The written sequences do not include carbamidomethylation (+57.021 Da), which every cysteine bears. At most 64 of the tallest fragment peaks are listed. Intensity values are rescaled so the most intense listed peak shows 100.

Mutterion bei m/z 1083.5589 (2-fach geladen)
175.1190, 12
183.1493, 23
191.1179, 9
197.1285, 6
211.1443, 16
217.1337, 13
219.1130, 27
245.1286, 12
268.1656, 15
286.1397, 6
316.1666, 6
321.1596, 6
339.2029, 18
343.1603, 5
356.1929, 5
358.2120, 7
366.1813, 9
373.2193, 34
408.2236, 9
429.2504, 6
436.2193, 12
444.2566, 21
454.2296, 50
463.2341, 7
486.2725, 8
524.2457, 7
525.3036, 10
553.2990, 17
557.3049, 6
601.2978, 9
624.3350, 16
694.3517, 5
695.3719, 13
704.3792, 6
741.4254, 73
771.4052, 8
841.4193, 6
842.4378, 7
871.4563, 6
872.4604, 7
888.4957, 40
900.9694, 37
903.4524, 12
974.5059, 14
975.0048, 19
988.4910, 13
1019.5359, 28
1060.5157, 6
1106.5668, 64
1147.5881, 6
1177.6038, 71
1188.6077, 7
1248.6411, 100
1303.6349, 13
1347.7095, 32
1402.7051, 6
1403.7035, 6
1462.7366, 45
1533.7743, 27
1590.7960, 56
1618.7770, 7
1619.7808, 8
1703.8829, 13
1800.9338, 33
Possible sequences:
1) FAFPLGADVAASMFPSLAPTR (0.99)
PTMs: none
Precursor error: +2.4 ppm
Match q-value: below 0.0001
Protein match: PRTRC system protein D (PHG330, Q7WX12)
Neutral mass: 2165.103 Da
Fragment assignments: 175.1190 is y1 | 183.1493 is PL-CO internal | 191.1179 is a2 | 211.1443 is PL internal | 217.1337 is FP-CO internal | 219.1130 is b2 | 245.1286 is FP internal | 268.1656 is PLG internal | 286.1397 is ADV internal | 316.1666 is AFP internal | 339.2029 is PLGA internal | 343.1603 is GADV internal | 356.1929 is y3-NH3 | 358.2120 is FPL internal | 366.1813 is b3 | 373.2193 is y3 | 429.2504 is AFPL internal | 444.2566 is y4 | 454.2296 is PLGAD internal | 463.2341 is b4 | 553.2990 is PLGADV internal | 704.3792 is b7 | 741.4254 is y7 | 888.4957 is y8 | 900.9694 is y18^2 | 974.5059 is y19^2 | 975.0048 is y19^2 isotope | 1019.5359 is y9 | 1106.5668 is y10 | 1147.5881 is b12 | 1177.6038 is y11 | 1248.6411 is y12 | 1347.7095 is y13 | 1462.7366 is y14 | 1533.7743 is y15 | 1590.7960 is y16 | 1703.8829 is y17 | 1800.9338 is y18

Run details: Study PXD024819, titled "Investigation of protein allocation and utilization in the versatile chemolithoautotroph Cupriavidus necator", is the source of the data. Organism(s): Cupriavidus necator H16. Recorded for this sample: strain: H16 (DSM 428); genome: GCA_000009285.2; material: whole cells; setting: chemostat steady state; medium: minimal medium, ammonium limitation (fructose carbon source); dilution rate: 0.25 per hour. Peptides were generated by digestion with trypsin. The instrument was Q Exactive HF, and the fragmentation method was HCD.